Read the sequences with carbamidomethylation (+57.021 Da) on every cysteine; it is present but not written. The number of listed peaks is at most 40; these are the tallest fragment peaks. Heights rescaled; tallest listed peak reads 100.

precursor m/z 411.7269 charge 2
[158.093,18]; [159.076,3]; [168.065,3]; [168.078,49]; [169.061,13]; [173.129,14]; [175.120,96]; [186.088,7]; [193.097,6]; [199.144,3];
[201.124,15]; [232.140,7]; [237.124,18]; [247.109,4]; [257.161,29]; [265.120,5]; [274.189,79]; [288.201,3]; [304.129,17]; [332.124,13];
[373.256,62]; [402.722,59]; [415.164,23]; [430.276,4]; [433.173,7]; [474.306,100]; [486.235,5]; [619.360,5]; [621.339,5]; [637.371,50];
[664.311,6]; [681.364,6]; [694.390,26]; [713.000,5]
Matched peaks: 175.120 y_1; 274.189 y_2; 373.256 y_3; 474.306 y_4; 637.371 y_5; 694.390 y_6; 186.088 b_2; 257.161 y_2-NH3; 619.360 y_5-H2O; 168.078 b_2-H2O; 169.061 b_2-NH3; 332.124 b_3-NH3; 433.173 b_4-NH3; 158.093 a_2; 402.722 prec-H2O²⁺; 173.129 internal TV-CO; 199.144 internal VV; 201.124 internal TV; 237.124 internal YT-CO; 247.109 internal YT-H2O; 265.120 internal YT
Potential peptides: {"QGYTVVR": "high"}
Formula: C36H59N11O11; Theoretical neutral mass: 821.4396 Da; Precursor error: -0.4 ppm; Cleavages seen: 6 of 6; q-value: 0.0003; Observed mass: 821.439 Da

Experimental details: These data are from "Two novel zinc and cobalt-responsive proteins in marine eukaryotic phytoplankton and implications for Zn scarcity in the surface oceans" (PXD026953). The sample: organism: Thalassiosira pseudonana; strain: CCMP1335; material: whole cells; treatment: cobalt added (no zinc); time: log phase; medium: EDTA-buffered trace metal seawater medium. Protein digestion was performed with trypsin. Data were collected on Q Exactive.